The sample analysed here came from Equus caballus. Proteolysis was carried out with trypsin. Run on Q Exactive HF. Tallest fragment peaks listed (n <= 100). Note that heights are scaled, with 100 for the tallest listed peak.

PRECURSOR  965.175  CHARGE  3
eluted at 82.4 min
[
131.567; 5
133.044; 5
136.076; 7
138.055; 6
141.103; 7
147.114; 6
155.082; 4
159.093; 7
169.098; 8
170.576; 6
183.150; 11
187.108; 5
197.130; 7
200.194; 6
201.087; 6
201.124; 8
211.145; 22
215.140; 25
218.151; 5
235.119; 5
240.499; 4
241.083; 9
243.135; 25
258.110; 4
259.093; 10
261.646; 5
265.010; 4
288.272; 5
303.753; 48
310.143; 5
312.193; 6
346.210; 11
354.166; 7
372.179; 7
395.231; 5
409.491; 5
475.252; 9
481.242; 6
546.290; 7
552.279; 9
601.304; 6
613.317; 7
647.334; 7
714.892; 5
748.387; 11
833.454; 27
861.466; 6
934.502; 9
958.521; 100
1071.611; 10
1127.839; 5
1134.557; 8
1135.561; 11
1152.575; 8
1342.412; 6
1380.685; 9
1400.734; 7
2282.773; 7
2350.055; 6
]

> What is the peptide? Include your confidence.
* APPATNPLATMSVELEEALPLTTAEGAAK - near certain, 99%

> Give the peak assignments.
y1 at 147.114 | y2 at 218.151 | y4 at 346.210 | y5 at 475.252 | y6 at 546.290 | y7 at 647.334 | y8 at 748.387 | y9 at 861.466 | y10 at 958.521 | y11 at 1071.611 | y14 at 1400.734 | b2 at 169.098 | b6 at 552.279 | b9 at 833.454 | b10 at 934.502 | b12 at 1152.575 | b14 at 1380.685 | y2-NH3 at 201.124 | b12-H2O at 1134.557 | b12-NH3 at 1135.561 | a2 at 141.103 | internal PL-CO at 183.150 | internal SV at 187.108 | internal LT-H2O at 197.130 | internal EA at 201.087 | internal PL at 211.145 | internal LT at 215.140 | internal EE-H2O at 241.083 | internal EL at 243.135 | internal AEG at 258.110 | internal EE at 259.093 | internal PLT at 312.193 | internal ELE-H2O at 354.166 | internal ELE at 372.179 | internal PPATN at 481.242 | internal PLATMS at 601.304 | internal PLTTAE at 613.317

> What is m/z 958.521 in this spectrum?
Ion y10 is the peak at m/z 958.521: the last 10 residues (PLTTAEGAAK), charge 1+.